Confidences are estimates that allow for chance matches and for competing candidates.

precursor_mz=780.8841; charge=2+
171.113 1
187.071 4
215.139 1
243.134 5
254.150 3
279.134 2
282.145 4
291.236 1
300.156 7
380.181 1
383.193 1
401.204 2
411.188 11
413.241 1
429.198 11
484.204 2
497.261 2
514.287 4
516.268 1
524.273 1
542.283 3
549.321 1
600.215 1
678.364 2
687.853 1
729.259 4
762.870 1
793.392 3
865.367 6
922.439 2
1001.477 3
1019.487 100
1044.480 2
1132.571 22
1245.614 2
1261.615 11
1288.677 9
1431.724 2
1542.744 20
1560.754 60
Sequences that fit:
* EGLELPEDEEEK(+8)K(+8) (prob. 0.99)
Chemical formula: C53[13C]12H105N11[15N]4O28; Calculated monoisotopic mass: 1559.7537 Da; Precursor error: -0.1 ppm; Matched intensity: 84%; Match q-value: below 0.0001; Precursor neutral mass: 1559.754 Da; Residues the ladder does not order: none
What each peak is: 1019.487: y(8) | 1560.754: precursor | 1132.571: y(9) | 411.188: b(4)-18 | 1261.615: y(10) | 429.198: b(4) | 300.156: b(3) | 243.134: int LE | 514.287: a(5) | 282.145: b(3)-18 | 187.071: b(2) | 729.259: int PEDEEE | 1001.477: y(8)-18 | 542.283: b(5) | 793.392: y(6) | 678.364: y(5) | 922.439: y(7) | 1431.724: y(12) | 401.204: a(4) | 687.853: y(11)(2+) | 413.241: int GLEL | 524.273: b(5)-18 | 600.215: int PEDEE | 171.113: int GL | 215.139: int LE-28 | 291.236: y(2) | 549.321: y(4)

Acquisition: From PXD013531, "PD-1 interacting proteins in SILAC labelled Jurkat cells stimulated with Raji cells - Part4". organism=Homo sapiens. Sample details: strain: Jurkat T cells with heavy-labelled Raji B cells; material: PD-1-OST affinity-purified complexes from cell lysate; extract: Strep-Tactin affinity purification. Proteolytic enzyme: trypsin. Acquired on Orbitrap Fusion Lumos. Where isotope peaks gave a fragment's charge, it was converted to its singly charged m/z.